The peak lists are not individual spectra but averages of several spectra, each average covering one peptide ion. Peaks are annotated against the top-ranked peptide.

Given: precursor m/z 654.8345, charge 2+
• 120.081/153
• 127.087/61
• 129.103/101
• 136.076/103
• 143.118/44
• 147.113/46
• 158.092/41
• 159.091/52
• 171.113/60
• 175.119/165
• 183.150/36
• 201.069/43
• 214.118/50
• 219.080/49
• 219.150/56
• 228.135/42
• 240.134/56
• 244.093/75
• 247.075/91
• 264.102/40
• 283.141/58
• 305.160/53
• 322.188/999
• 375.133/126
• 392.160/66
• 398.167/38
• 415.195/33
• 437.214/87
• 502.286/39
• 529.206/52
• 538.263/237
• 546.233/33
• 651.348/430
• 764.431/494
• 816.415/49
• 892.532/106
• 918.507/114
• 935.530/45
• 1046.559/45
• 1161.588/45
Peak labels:
- 175.119: y1
- 322.188: y2
- 437.214: y3
- 538.263: y4
- 651.348: y5
- 764.431: y6
- 892.532: y7
- 158.092: y1-NH3
- 305.160: y2-NH3
- 502.286: y8-NH3(2+)
- 244.093: DQ internal
- 120.081: Imm-F
Match: (ac)-MDQKLLTDFR
P(correct): 75%
Also possible: MDQK(ac)LLTDFR (confidence 20%)
Too few site-determining ions to place the modification firmly.
Organism: Escherichia coli

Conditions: Organism(s): Escherichia coli. Fragmentation was carried out by HCD.